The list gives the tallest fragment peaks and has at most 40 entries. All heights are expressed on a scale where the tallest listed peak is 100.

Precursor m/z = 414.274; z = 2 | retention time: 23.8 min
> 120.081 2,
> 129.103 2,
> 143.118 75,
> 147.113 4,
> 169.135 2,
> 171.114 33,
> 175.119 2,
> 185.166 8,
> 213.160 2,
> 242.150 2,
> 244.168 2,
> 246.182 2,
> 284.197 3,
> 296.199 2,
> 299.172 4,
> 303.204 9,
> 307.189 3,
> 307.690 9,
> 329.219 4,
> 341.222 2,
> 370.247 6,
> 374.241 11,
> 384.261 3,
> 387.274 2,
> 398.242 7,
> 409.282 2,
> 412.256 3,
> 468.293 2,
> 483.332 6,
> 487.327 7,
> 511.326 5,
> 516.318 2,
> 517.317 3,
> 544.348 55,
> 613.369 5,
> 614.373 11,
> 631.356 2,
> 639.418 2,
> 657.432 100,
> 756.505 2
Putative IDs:
* AVLGLAGVK (99%)
PTMs: none; Formula: C38H70N10O10; Calculated mass: 826.5276 Da; Share of listed intensity explained: 81%; Organism: Methanococcus maripaludis; Observed mass: 826.533 Da; Residues whose order the peaks leave open: none
Annotated peaks: 129.103 -> y1-H2O; 143.118 -> a2; 147.113 -> y1; 171.114 -> b2; 185.166 -> VL-CO internal; 213.160 -> VL internal; 242.150 -> GLA internal; 244.168 -> y5^2+; 246.182 -> y2; 284.197 -> b3; 299.172 -> GLAG internal; 303.204 -> y3; 329.219 -> y7^2+; 341.222 -> b4; 374.241 -> y4; 487.327 -> y5; 544.348 -> y6; 657.432 -> y7; 756.505 -> y8

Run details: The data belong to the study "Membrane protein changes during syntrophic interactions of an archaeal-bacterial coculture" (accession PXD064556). The study's record names Nitratidesulfovibrio vulgaris str. Hildenborough and Methanococcus maripaludis S2. Recorded for this sample: material: whole cells; medium: CCMA medium, anaerobic, 37 °C; time: stationary phase. The sample was digested using trypsin. Acquisition: HCD on Orbitrap Exploris 480.